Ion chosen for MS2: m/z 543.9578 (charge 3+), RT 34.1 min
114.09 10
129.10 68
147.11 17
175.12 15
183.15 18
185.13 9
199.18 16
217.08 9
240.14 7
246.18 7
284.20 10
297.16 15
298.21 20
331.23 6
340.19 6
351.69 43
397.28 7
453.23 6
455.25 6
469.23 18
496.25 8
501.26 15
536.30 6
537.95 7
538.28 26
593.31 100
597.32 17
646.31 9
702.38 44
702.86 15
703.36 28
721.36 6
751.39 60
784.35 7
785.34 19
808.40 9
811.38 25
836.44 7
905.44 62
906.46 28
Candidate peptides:
1. KPLEEKPSQPYSAR (99%)
PTMs: none; Calculated monoisotopic mass: 1628.8522 Da; Precursor mass error: -0.4 ppm; Backbone bonds with an ion: 10 of 13; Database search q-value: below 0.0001; Source protein: FAT atypical cadherin 1 (Fat1, A0A1L1SQU7); Position in protein: 4371-4384; Organism: Mus musculus; Order not shown by the fragments: Y11-A13
Ion assignments:
175.12 y1
496.25 y4
593.31 y5
297.16 y5²⁺
721.36 y6
808.40 y7
905.44 y8
453.23 y8²⁺
646.31 y11²⁺
702.86 y12²⁺
751.39 y13²⁺
501.26 y13³⁺
597.32 b5
455.25 b8²⁺
537.95 precursor-H2O³⁺
538.28 precursor-NH3³⁺
340.19 internal PLE
469.23 internal PLEE

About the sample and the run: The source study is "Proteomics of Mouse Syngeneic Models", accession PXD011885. The sample is from Mus musculus. Lysis in 100 mM sodium carbonate; 20,000 g pellet as membrane fraction solubilised in RIPA; FASP digestion with trypsin/LysC; nano-LC C18 EASY-Spray column on Q Exactive, label-free (LFQ). Conditions of this sample: strain: EMT6; tumor type: breast cancer; extract: membrane-enriched fraction. Protein cleavage by trypsin. Instrument: Q Exactive; fragmentation: HCD.